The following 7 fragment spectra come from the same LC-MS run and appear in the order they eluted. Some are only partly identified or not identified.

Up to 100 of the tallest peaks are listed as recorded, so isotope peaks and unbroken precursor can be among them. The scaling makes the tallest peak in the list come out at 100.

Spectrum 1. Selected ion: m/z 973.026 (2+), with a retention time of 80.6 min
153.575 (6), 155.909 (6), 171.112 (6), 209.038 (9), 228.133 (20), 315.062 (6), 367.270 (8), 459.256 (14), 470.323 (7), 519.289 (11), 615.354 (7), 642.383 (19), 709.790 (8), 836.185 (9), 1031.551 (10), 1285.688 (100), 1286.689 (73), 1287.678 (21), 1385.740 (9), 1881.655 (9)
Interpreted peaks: [(642.383, "y6"), (1285.688, "y12"), (171.112, "b2"), (228.133, "b3"), (1286.689, "y12 13C")]
Shortlist: {"GIGLGYVPSPYAQPGTVLR": 0.60}
Measured neutral mass: 1944.037 Da

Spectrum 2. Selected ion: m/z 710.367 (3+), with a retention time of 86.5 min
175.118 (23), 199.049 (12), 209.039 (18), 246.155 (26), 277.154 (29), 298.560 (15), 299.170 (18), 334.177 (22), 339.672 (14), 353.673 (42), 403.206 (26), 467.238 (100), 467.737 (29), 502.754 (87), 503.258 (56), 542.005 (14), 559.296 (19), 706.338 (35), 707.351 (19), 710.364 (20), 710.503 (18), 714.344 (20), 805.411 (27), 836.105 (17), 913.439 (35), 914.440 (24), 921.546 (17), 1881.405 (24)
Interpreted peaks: [(714.344, "y6"), (913.439, "y9"), (706.338, "b5"), (353.673, "b5^2"), (805.411, "b6"), (403.206, "b6^2"), (467.238, "b7^2"), (502.754, "b8^2"), (559.296, "b9^2"), (710.364, "precursor^3"), (299.170, "internal-VQA"), (467.737, "b7^2 13C"), (503.258, "b8^2 13C"), (914.440, "y9 13C")]
Shortlist: {"RPWEHVQALVGAAYGEFAK": 0.90}
Calculated monoisotopic mass: 2128.0854 Da
Species: Nitrospira moscoviensis
Measured neutral mass: 2128.079 Da
Order not shown by the fragments: R1-H5, G11-A13, Y14-K19

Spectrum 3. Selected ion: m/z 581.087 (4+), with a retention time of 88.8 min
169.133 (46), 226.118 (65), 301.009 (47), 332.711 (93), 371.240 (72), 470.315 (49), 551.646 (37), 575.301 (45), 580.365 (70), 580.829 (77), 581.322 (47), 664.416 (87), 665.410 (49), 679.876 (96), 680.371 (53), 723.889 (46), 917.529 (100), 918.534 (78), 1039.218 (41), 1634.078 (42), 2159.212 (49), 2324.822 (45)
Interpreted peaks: [(371.240, "y3"), (470.315, "y4"), (664.416, "y6"), (332.711, "y6^2"), (917.529, "b17-H2O^2")]
Shortlist: {"LSGPLLDRLDIHLDVPPVPVR": 0.60}
Measured neutral mass: 2320.319 Da

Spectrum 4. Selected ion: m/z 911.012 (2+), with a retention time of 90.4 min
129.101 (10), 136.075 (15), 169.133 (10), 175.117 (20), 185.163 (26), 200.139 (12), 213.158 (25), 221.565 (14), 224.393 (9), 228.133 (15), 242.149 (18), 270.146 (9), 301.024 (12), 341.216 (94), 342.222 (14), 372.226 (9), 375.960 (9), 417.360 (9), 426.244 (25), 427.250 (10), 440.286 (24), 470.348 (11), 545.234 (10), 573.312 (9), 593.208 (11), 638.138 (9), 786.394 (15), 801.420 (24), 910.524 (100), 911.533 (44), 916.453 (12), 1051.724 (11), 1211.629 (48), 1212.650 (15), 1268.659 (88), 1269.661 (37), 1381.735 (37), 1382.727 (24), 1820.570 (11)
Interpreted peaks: [(175.117, "y1"), (426.244, "y4"), (573.312, "y5"), (801.420, "y7"), (916.453, "y8"), (1211.629, "y11"), (1268.659, "y12"), (1381.735, "y13"), (213.158, "b2"), (341.216, "b3"), (440.286, "b4"), (185.163, "a2"), (200.139, "internal-QV-CO"), (228.133, "internal-QV"), (242.149, "internal-IQ"), (342.222, "b3 13C"), (427.250, "y4 13C"), (1269.661, "y12 13C"), (1382.727, "y13 13C")]
Shortlist: {"VIQVIGPVVDVEFPPGR": 0.99}
Calculated monoisotopic mass: 1820.0196 Da
Species: Nitrospira moscoviensis
Measured neutral mass: 1820.009 Da
Order not shown by the fragments: V1-I2, P7-V9, V11-E12, P14-G16

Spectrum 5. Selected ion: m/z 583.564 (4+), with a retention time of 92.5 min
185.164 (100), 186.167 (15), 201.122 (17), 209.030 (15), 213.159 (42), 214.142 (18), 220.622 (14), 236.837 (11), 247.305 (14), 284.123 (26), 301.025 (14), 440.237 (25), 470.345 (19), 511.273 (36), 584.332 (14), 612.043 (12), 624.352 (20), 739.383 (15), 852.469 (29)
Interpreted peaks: [(440.237, "y4"), (220.622, "y4^2"), (511.273, "y5"), (624.352, "y6"), (852.469, "y8"), (213.159, "b2"), (185.164, "a2"), (284.123, "internal-DPA"), (186.167, "a2 13C")]
Shortlist: {"LVLDPADVKEWAAADLLAHAGR": 0.60}
Measured neutral mass: 2330.227 Da

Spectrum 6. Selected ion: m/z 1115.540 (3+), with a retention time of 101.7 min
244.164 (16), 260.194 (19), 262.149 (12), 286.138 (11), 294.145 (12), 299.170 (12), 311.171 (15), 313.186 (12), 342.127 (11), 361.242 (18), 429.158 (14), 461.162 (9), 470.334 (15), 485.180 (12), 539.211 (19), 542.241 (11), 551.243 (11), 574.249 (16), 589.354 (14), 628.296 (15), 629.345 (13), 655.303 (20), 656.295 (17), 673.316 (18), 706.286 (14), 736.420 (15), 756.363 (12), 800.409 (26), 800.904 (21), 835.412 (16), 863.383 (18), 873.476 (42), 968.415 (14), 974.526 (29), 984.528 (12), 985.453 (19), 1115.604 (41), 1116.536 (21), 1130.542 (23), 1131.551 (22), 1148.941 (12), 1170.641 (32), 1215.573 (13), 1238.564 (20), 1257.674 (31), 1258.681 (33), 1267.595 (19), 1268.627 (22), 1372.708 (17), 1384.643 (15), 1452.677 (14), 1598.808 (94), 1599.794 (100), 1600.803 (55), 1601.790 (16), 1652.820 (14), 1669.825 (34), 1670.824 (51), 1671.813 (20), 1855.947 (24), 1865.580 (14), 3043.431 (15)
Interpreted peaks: [(260.194, "y2"), (361.242, "y3"), (589.354, "y5"), (736.420, "y6"), (873.476, "y7"), (974.526, "y8"), (1170.641, "y10"), (1257.674, "y11"), (629.345, "y11^2"), (1372.708, "y12"), (1598.808, "y14"), (1669.825, "y15"), (835.412, "y15^2"), (1855.947, "y17"), (286.138, "b3"), (574.249, "b6"), (673.316, "b7"), (1652.820, "y15-NH3"), (655.303, "b7-H2O"), (656.295, "b7-NH3"), (985.453, "b10-H2O"), (342.127, "internal-PED"), (429.158, "internal-PEDS"), (1258.681, "y11 13C"), (1670.824, "y15 13C"), (1671.813, "y15 13C2")]
Shortlist: {"LGDSNSVMAQGGMQISVAPEDSPVTHFLDTLK": 0.90}
Calculated monoisotopic mass: 3343.6064 Da
Species: Nitrospira moscoviensis
Measured neutral mass: 3343.598 Da
Order not shown by the fragments: L1-D3, S4-S6, M8-I15, S16-V17, P19-E20, P23-V24, L28-D29, L31-K32

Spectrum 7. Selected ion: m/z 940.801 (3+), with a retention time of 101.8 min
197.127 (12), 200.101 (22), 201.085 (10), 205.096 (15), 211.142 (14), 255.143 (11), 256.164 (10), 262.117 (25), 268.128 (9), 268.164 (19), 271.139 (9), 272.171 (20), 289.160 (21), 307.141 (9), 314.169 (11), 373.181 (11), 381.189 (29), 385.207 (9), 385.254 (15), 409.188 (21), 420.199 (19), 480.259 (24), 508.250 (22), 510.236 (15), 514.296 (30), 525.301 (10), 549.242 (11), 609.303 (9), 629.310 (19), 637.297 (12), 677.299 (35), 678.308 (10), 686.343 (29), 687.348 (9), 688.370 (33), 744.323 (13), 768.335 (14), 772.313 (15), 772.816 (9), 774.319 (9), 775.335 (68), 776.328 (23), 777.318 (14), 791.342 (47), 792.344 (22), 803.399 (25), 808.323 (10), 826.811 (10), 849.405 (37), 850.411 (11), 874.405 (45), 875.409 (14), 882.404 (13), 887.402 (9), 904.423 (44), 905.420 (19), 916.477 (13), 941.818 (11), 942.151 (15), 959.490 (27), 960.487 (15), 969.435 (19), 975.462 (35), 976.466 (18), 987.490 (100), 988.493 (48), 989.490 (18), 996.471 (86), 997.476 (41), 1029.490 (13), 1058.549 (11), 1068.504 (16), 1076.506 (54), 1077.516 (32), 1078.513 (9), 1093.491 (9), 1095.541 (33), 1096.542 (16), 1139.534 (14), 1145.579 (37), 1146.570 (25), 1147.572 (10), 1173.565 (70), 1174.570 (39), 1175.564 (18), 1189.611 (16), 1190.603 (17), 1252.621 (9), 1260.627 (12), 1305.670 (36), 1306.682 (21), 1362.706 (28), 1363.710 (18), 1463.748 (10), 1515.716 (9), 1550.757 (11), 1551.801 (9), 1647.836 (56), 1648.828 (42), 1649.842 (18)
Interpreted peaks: [(272.171, "y2"), (385.254, "y3"), (514.296, "y4"), (686.343, "y6"), (849.405, "y7"), (996.471, "y8"), (1095.541, "y9"), (1305.670, "y11"), (1362.706, "y12"), (1463.748, "y13"), (1647.836, "y15"), (373.181, "b3"), (775.335, "b7"), (874.405, "b8"), (987.490, "b9"), (1173.565, "b10"), (1515.716, "b14"), (255.143, "y2-NH3"), (1190.603, "y10-H2O"), (1252.621, "b11-H2O"), (959.490, "a9"), (1145.579, "a10"), (268.164, "internal-GPL"), (687.348, "y6 13C"), (850.411, "y7 13C"), (875.409, "b8 13C"), (960.487, "a9 13C"), (988.493, "b9 13C"), (989.490, "b9 13C2"), (997.476, "y8 13C"), (1096.542, "y9 13C"), (1174.570, "b10 13C"), (1175.564, "b10 13C2"), (1306.682, "y11 13C"), (1363.710, "y12 13C"), (1648.828, "y15 13C"), (1649.842, "y15 13C2")]
Shortlist: {"RTDVGMDVLWPSTGPLVFYGDELPR": 0.99}
Calculated monoisotopic mass: 2819.3953 Da
Species: Nitrospira moscoviensis
Measured neutral mass: 2819.381 Da
Order not shown by the fragments: R1-D3, V4-D7, P11-S12, P15-L16, G20-D21, P24-R25

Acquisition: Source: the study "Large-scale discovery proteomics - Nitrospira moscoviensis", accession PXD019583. Species of origin: Nitrospira moscoviensis. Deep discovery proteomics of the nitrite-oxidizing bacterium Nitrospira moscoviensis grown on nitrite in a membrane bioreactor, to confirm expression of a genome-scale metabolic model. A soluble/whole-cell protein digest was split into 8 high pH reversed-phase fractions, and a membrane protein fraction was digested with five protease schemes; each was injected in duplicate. Sample conditions: run type: fraction series; strain: M-1; genome: NZ_CP011801.1; material: cells; medium: NOB mineral salts medium with nitrite; setting: membrane bioreactor, steady state; extract: soluble protein fraction, high pH reversed-phase fractionated; fraction: high pH fraction 7. Protease used: trypsin. Instrument: Q Exactive.